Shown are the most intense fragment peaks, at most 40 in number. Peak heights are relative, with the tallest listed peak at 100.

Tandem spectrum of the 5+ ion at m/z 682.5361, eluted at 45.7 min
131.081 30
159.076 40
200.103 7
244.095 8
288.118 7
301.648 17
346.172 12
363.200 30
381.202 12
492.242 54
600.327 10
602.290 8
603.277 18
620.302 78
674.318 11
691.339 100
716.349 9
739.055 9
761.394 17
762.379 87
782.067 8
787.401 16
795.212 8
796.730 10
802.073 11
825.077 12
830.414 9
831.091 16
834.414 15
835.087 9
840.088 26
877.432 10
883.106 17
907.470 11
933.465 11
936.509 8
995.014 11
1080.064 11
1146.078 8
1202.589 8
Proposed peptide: SAESC[Carbamidomethyl]ATWKVQKEEKLIGLMNNEAAQESTR (prob. 90%)
Mods: carbamidomethylation on C5
Calculated monoisotopic mass: 3407.6450 Da
Mass error: -0.2 ppm
Matched intensity: 73%
Cleavages seen: 11 of 29
Organism: Homo sapiens
Residues the ladder does not order: S1-A2, S4-I17, G18-L19, M20-N21, S28-R30
Explained peaks: a2 (131.081); b2 (159.076); int(AQ) (200.103); int(NE) (244.095); b3 (288.118); y5-H2O^2+ (301.648); y6^2+ (346.172); y3 (363.200); y4 (492.242); y5-H2O (602.290); y5-NH3 (603.277); y5 (620.302); y6-NH3 (674.318); y6 (691.339); y7 (762.379); b21^3+ (802.073); b22^3+ (840.088); b23^3+ (883.106); b17^2+ (995.014); b19^2+ (1080.064)

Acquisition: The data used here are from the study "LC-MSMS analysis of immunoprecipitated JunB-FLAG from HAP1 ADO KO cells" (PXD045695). The biological material was derived from Homo sapiens. Sample conditions: strain: HAP1; material: cells; genotype: ADO knockout, transfected with JUNB-FLAG plasmid; health: chronic myelogenous leukemia derived cell line; treatment: non-targeting control siRNA; dose: 25 nM siRNA; medium: IMDM; extract: JUNB-FLAG immunoprecipitation (Flag-Trap), Arg-C digest. Fragment spectra were generated by HCD and measured on Orbitrap Eclipse.